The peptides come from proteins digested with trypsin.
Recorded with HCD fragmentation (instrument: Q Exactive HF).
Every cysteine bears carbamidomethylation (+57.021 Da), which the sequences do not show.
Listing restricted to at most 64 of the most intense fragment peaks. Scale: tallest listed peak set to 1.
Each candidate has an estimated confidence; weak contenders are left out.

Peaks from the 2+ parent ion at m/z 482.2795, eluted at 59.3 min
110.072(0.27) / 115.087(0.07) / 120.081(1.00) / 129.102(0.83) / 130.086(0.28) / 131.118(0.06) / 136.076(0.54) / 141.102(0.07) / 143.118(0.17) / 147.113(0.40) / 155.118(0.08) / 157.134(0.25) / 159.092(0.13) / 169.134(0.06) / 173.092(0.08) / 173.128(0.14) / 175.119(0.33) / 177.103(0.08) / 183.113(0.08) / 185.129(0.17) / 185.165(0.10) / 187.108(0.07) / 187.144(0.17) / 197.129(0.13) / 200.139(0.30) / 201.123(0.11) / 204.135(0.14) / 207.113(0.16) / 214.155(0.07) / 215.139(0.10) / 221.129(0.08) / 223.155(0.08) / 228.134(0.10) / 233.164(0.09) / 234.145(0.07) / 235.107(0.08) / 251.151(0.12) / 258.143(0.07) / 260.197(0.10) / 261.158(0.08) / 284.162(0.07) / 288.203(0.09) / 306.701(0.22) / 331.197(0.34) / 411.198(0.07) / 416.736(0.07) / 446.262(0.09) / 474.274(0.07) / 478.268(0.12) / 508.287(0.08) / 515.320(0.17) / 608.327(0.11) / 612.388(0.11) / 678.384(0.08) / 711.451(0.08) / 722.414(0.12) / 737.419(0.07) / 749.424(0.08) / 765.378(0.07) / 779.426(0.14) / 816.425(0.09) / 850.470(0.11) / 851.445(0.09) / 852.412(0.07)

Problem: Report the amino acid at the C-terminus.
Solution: K (lysine).

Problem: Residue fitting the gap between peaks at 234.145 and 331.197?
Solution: Here the gap is 97.052, a match for proline (P) with its residue mass of 97.053.

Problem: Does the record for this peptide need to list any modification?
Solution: No reportable modification.

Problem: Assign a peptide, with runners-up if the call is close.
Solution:
- LATSIFPSK, probability 99%

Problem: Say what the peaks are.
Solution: immonium F at 120.081, y(1)-H2O at 129.102, y(1) at 147.113, y(3) at 331.197, y(1)-NH3 at 130.086, a(2) at 157.134, b(2) at 185.129, y(7) at 779.426, y(4) at 478.268, y(8) at 850.470, y(6) at 678.384, y(2) at 234.145, y(8)-H2O^2 at 416.736